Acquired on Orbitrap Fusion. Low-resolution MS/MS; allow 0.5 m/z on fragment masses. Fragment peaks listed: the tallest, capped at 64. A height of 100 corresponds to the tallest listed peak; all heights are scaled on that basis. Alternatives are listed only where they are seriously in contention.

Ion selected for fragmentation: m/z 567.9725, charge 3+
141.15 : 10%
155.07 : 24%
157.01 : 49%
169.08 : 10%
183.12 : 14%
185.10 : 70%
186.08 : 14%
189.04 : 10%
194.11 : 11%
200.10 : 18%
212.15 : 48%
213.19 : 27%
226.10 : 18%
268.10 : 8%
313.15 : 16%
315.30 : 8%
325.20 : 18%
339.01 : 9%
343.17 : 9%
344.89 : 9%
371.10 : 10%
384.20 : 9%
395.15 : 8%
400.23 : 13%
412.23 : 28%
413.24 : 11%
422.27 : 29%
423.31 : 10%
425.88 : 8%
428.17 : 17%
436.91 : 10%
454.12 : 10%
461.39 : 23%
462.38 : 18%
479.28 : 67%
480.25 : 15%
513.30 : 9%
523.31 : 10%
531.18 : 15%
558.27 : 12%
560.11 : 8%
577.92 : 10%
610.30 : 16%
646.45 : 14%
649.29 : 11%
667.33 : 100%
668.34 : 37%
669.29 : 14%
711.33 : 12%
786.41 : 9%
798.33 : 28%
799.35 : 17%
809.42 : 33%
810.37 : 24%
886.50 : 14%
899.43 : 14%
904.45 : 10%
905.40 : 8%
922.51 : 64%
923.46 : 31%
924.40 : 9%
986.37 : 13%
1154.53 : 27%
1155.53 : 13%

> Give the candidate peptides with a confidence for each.
SPQVK[Label:13C(6)15N(2)]PASTMGMGPLGK[Label:13C(6)15N(2)], 99%

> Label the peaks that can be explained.
* 667.33 = y7
* 185.10 = b2
* 479.28 = y5
* 157.01 = a2
* 212.15 = y2
* 668.34 = y7 M+1
* 422.27 = y4
* 412.23 = b4
* 798.33 = y8
* 1154.53 = y12
* 155.07 = y1
* 325.20 = y3
* 799.35 = y8 M+1
* 610.30 = y6
* 313.15 = b3
* 480.25 = y5 M+1
* 899.43 = y9
* 886.50 = b9-H2O
* 986.37 = y10
* 1155.53 = y12 M+1
* 194.11 = y2-H2O
* 649.29 = y7-H2O
* 413.24 = b4 M+1
* 904.45 = b9
* 423.31 = y4 M+1
* 577.92 = y12²⁺
* 384.20 = a4
* 395.15 = b4-NH3

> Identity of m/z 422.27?
The ion at m/z 422.27 is y4, corresponding to the last 4 residues (PLGK), charge 1+.

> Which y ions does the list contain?
y1, y2, y3, y4, y5, y6, y7, y8, y9, y10 and y12.